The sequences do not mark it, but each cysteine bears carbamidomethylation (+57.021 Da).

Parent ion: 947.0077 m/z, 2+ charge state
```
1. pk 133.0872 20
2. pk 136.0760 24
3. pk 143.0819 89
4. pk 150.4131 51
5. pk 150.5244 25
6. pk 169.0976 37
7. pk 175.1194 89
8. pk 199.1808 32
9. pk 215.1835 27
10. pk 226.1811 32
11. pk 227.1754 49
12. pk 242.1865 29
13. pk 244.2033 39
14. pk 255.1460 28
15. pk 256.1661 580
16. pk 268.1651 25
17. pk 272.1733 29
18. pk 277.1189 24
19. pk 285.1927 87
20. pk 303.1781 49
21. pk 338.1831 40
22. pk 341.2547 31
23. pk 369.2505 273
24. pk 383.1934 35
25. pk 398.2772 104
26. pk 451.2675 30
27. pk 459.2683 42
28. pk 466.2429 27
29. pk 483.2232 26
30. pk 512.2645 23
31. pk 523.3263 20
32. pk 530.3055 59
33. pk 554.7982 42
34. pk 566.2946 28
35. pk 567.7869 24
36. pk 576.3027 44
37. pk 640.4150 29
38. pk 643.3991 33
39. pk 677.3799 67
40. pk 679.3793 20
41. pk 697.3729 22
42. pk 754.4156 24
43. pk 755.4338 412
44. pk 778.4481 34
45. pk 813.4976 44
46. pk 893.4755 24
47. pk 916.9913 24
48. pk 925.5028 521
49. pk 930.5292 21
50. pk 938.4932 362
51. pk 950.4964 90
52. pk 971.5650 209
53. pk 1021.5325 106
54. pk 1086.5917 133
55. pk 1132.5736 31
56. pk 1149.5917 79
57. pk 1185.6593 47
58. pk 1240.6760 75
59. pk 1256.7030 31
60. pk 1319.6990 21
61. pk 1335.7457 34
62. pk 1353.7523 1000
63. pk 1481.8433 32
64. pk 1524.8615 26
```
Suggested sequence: [+43.0058]-GPADIRPITCEVGVLPR
Reliability: 0.35
Peak annotations: y1 175.1194, y2 272.1733, y6 640.4150, y11 1240.6760, y13^2+ 755.4338, y2-NH3 255.1460, parent-NH3^2+ 938.4932

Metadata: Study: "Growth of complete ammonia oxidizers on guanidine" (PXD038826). The sample was obtained from Candidatus Nitrospira inopinata. The enzyme used for digestion was trypsin. Acquisition: HCD on Q Exactive HF.